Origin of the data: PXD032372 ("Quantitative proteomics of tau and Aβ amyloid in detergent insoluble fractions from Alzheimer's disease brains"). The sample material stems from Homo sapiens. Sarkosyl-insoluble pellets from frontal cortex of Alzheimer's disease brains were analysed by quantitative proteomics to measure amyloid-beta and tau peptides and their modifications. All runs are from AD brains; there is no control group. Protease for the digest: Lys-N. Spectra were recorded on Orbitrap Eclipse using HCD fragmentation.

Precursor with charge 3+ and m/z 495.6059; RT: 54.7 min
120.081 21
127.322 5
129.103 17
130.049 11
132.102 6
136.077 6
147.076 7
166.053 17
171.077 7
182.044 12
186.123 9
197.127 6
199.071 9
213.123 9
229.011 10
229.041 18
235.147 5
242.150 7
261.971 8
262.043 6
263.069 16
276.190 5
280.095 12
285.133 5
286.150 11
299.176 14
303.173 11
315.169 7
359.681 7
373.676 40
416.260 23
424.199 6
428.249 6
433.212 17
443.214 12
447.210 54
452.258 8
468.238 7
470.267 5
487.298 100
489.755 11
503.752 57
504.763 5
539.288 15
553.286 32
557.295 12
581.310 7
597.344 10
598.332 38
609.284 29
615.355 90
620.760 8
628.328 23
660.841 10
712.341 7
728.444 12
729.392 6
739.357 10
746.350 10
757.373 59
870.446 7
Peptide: [+57.0215]-KEIEAEIQALRQ (30%); alternatively KE[+57.0215]IEAEIQALRQ (30%); alternatively K[+57.0215]EIEAEIQALRQ (25%)
Matched peaks (best match): 130.049 = y1-NH3, 147.076 = y1, 186.123 = b1, 242.150 = internal-IQ, 286.150 = y2-NH3, 303.173 = y2, 315.169 = b2, 416.260 = y3, 428.249 = b3, 443.214 = internal-EIEA, 470.267 = y4-NH3, 487.298 = y4, 539.288 = b4-H2O, 557.295 = b4, 598.332 = y5-NH3, 615.355 = y5, 628.328 = b5, 728.444 = y6, 739.357 = b6-H2O, 757.373 = b6, 870.446 = b7